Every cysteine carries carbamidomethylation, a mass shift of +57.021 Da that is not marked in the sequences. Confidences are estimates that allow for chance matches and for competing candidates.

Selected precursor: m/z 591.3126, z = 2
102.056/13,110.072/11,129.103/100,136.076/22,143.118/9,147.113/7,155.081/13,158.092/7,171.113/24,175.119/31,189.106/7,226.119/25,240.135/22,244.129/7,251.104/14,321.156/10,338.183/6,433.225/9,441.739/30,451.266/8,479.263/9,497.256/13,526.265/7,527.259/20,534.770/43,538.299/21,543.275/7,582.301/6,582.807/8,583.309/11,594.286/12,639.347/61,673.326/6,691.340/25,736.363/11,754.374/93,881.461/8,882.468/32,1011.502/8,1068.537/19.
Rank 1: LGEKDTSLYR (99%)
Chemical formula: C51H84N14O18
Share of listed intensity explained: 64%
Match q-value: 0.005
Protein: 26S proteasome non-ATPase regulatory subunit 2 (PSMD2, Q13200)
Protein positions: 63-72
Measured neutral mass: 1180.611 Da
Residues the ladder does not order: none
Fragment matches:
102.056/13 "Imm-E",110.072/11 "n/a",129.103/100 "n/a",136.076/22 "Imm-Y",143.118/9 "a2",147.113/7 "n/a",155.081/13 "n/a",158.092/7 "y1-NH3",171.113/24 "b2",175.119/31 "y1",189.106/7 "n/a",226.119/25 "n/a",240.135/22 "n/a",244.129/7 "int KD",251.104/14 "n/a",321.156/10 "y2-NH3",338.183/6 "y2",433.225/9 "y7-NH3^2+",441.739/30 "y7^2+",451.266/8 "y3",479.263/9 "n/a",497.256/13 "y8-H2O^2+",526.265/7 "n/a",527.259/20 "n/a",534.770/43 "y9^2+",538.299/21 "y4",543.275/7 "b5",582.301/6 "p-H2O^2+",582.807/8 "p-H2O^2+ isotope",583.309/11 "p-H2O^2+ 2nd isotope",594.286/12 "n/a",639.347/61 "y5",673.326/6 "n/a",691.340/25 "n/a",736.363/11 "y6-H2O",754.374/93 "y6",881.461/8 "n/a",882.468/32 "y7",1011.502/8 "y8",1068.537/19 "y9".

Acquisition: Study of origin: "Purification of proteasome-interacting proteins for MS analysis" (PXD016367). The sample originates from Homo sapiens. Recorded for this sample: strain: HCT116; material: cells; genotype: PSMD6-EGFP-3xFLAG knock-in (homozygous); treatment: formaldehyde cross-linking 0.2%; extract: anti-FLAG pull-down, FLAG peptide elution. The protein sample was treated with trypsin for digestion. Mass spectrometer: Q Exactive. Fragmentation method: HCD.